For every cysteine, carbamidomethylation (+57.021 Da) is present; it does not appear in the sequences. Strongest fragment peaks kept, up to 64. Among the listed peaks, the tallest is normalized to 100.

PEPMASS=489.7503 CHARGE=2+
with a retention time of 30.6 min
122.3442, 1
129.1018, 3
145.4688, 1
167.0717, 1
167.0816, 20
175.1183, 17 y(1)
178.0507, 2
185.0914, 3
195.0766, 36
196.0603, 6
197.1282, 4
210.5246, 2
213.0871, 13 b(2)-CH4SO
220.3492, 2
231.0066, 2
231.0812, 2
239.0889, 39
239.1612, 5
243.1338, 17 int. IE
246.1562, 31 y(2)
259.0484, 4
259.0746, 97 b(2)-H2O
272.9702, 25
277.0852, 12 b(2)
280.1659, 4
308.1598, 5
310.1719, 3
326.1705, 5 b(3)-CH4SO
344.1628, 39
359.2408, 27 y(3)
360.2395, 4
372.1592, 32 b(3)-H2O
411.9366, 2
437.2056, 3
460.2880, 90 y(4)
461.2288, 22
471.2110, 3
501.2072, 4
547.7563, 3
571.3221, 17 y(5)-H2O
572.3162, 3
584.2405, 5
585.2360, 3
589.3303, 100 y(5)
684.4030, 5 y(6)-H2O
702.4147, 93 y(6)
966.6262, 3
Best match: EM[+15.9949]IETLAR (near certain, 99%)
Elemental formula: C40H71N11O15S; Matched intensity: 68%; Organism: Homo sapiens; Observed mass: 977.486 Da

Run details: The sample was taken from Homo sapiens. Digestion: trypsin. Spectra were acquired by HCD fragmentation.